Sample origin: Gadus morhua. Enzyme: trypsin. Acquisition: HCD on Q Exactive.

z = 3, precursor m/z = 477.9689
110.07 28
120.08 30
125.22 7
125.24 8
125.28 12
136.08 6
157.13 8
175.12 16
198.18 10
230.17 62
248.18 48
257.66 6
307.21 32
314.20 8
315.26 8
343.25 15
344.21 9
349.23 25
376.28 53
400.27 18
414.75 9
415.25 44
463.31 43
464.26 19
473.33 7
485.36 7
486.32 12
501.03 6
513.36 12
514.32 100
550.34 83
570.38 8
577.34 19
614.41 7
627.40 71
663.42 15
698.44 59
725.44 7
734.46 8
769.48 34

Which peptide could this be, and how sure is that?
[TMT6plex]-NAVIAALSSK[TMT6plex], 0.99

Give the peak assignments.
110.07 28 ?
120.08 30 ?
125.22 7 ?
125.24 8 ?
125.28 12 ?
136.08 6 ?
157.13 8 ?
175.12 16 ?
198.18 10 ?
230.17 62 tag ion
248.18 48 ?
257.66 6 ?
307.21 32 ?
314.20 8 ?
315.26 8 ?
343.25 15 ?
344.21 9 b1+
349.23 25 ?
376.28 53 y1+
400.27 18 ?
414.75 9 ?
415.25 44 b2+
463.31 43 y2+
464.26 19 ?
473.33 7 ?
485.36 7 ?
486.32 12 a3+
501.03 6 ?
513.36 12 ?
514.32 100 b3+
550.34 83 y3+
570.38 8 ?
577.34 19 ?
614.41 7 ?
627.40 71 b4+
663.42 15 y4+
698.44 59 b5+
725.44 7 ?
734.46 8 y5+
769.48 34 b6+